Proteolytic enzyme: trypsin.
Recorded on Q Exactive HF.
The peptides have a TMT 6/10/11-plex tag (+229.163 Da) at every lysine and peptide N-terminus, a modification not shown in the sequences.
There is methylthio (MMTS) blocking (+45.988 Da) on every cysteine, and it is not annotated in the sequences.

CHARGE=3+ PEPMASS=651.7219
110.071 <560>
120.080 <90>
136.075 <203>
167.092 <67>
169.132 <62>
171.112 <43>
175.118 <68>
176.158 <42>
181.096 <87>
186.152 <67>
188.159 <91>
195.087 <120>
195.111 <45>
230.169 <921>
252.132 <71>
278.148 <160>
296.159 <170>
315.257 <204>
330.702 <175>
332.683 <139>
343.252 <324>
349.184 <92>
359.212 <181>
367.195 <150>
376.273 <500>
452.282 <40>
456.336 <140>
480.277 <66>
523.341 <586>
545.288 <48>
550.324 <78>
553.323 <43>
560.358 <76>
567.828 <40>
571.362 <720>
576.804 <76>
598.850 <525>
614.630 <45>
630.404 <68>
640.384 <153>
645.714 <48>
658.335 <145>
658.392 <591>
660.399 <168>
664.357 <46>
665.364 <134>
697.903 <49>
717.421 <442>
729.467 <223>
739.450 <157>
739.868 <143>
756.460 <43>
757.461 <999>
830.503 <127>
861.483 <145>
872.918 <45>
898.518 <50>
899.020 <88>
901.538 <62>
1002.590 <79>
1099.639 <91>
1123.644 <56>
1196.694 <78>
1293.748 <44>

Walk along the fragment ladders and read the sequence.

For the precursor at m/z 651.7219 in charge state 3+, the neutral mass is 1952.144 Da.

The y-ion series, read from the C-terminus, with a start of 19.018 (water plus a proton):
y1 376.273: +357.255 = K(+229.16)
y2 523.341: +147.068 = F
y3 660.399: +137.058 = H
y4 717.421: +57.022 = G
y5 830.503: +113.082 = L/I
y6 901.538: +71.035 = A
y7 1002.590: +101.052 = T
y8 1099.639: +97.049 = P
y9 1196.694: +97.055 = P
MH+ exceeds the last y ion by 756.46, corresponding to an unresolved gap

b series, N-terminal residue first, counted from a proton (1.007):
b1 343.252: +342.245 = L/I with the terminal +229.16
b2 456.336: +113.084 = L/I
b3 571.362: +115.026 = D
b4 658.392: +87.030 = S
b5 757.461: +99.069 = V
b? 1123.644: +366.183 = an unresolved gap
b? 1293.748: +170.104 = a gap (could be A + V, or G + L/I, in either order)
Going from the last b ion to the whole peptide (MH+ minus water): 641.39 = an unresolved gap

Answer: the peptide is LLDSVPPTAIGHFK, with calculated mass 1952.150 Da. The masses do not tell L from I, so that choice is not read from the ladders.

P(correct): 99%
Assignments: 376.27 y(1) | 523.34 y(2) | 660.40 y(3) | 330.70 y(3)^2 | 717.42 y(4) | 359.21 y(4)^2 | 830.50 y(5) | 901.54 y(6) | 1002.59 y(7) | 1099.64 y(8) | 550.32 y(8)^2 | 1196.69 y(9) | 598.85 y(9)^2 | 343.25 b(1) | 456.34 b(2) | 571.36 b(3) | 658.39 b(4) | 757.46 b(5) | 1123.64 b(9) | 1293.75 b(11) | 640.38 b(4)-18 | 739.45 b(5)-18 | 315.26 a(1) | 729.47 a(5) | 645.71 precursor-18^3 | 167.09 int. GH-28 | 171.11 int. IG | 195.09 int. GH | 195.11 int. PP | 278.15 int. PPT-18 | 296.16 int. PPT | 367.20 int. PPTA | 480.28 int. PPTAI | 110.07 imm(H) | 120.08 imm(F) | 230.17 cleaved tag